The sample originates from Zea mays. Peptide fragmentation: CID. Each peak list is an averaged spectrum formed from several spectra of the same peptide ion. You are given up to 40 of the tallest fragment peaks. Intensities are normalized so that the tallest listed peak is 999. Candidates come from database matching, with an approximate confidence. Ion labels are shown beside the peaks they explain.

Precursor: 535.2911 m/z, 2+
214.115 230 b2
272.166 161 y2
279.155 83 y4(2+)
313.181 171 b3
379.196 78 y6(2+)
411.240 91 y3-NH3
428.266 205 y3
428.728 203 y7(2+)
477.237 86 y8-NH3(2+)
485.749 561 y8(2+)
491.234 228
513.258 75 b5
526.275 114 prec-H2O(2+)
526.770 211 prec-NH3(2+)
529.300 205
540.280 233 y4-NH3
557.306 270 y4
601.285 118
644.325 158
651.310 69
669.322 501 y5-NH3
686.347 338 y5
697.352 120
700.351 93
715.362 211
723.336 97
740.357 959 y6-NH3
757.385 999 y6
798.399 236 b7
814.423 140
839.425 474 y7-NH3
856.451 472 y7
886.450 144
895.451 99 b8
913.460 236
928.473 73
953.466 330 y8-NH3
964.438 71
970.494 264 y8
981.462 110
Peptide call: VNVAEERPR - almost certain
Mods: none; Formula: C44H76N16O15; Calculated mass: 1068.5676 Da; Share of listed intensity explained: 78%; Bonds covered: 8 of 8